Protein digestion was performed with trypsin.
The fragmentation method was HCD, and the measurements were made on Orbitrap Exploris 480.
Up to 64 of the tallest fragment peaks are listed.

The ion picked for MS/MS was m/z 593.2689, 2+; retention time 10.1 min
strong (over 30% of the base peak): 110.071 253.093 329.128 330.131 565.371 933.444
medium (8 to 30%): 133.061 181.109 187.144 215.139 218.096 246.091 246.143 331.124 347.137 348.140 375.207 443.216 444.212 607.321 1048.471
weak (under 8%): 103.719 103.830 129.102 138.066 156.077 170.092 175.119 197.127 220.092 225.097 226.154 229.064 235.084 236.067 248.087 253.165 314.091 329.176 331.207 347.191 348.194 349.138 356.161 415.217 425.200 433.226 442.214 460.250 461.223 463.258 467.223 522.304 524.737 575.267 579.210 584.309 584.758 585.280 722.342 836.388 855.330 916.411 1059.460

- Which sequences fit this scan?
  * HDPNDFEVGR - 99%

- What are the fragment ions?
  110.071 immonium H, 175.119 y1, 225.097 a2, 235.084 b2-H2O, 253.093 b2, 331.207 y3, 460.250 y4, 467.223 y8²⁺, 524.737 y9²⁺, 579.210 b5, 584.758 p-NH3²⁺, 607.321 y5, 722.342 y6, 836.388 y7, 855.330 b7, 916.411 y8-NH3, 933.444 y8, 1048.471 y9

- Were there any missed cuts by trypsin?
  No missed cleavages.